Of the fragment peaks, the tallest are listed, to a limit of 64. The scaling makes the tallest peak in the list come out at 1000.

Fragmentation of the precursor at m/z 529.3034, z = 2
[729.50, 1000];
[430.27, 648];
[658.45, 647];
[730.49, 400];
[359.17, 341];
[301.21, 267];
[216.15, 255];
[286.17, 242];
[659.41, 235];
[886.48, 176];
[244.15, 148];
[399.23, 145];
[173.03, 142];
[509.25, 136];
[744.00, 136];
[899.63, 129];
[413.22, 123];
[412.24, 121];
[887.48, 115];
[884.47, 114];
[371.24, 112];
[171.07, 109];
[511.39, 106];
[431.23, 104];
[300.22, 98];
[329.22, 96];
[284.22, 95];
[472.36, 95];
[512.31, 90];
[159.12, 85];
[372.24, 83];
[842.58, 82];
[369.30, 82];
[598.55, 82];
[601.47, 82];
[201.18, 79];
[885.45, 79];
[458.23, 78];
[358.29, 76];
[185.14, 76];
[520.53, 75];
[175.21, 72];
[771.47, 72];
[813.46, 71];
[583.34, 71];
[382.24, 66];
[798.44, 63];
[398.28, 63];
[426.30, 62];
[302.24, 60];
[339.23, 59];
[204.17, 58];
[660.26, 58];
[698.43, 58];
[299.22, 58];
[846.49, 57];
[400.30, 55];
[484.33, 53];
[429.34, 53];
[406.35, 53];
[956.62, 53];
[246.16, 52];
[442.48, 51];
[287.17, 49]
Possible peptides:
1. TGGIAGEIIAR, probability 99%
Modified residues: none; Formula: C45H80N14O15; Calculated monoisotopic mass: 1056.5928 Da; Share of listed intensity explained: 48%; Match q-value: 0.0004
Peak assignments:
mz,ion
159.12,b2
175.21,y1
216.15,b3
246.16,y2
301.21,a4 or y5 2+
329.22,b4
359.17,y3
382.24,b5-H2O
400.30,b5
429.34,a6
472.36,y4
520.53,precursor-H2O 2+
583.34,y5-H2O
601.47,y5
658.45,y6
659.41,y6 isotope
729.50,y7
730.49,y7 isotope
842.58,y8
899.63,y9
956.62,y10

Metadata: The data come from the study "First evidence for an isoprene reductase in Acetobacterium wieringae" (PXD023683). An anaerobic enrichment culture dominated by Acetobacterium wieringae (with a minor Comamonas sp.) was grown on H2/bicarbonate with or without isoprene to find proteins involved in isoprene reduction to methylbutene. Label-free comparative metaproteomics of replicate cultures from both conditions was combined with metagenome-assembled genomes. Pooled cell aggregates bead-beaten, 30 kDa filter washed, FASP with DTT/iodoacetamide and trypsin; nanoLC C18 30 min gradient, Orbitrap Fusion Lumos positive ESI data-dependent acquisition, label-free. Recorded for this sample: organism: enrichment culture (Acetobacterium wieringae and Comamonas sp.); material: cells; medium: H2/bicarbonate minimal medium; treatment: no isoprene; time: 10 days. Proteolytic enzyme: trypsin. Measured on Orbitrap Fusion Lumos (HCD). Fragments were measured at unit resolution, so match them within 0.5 m/z.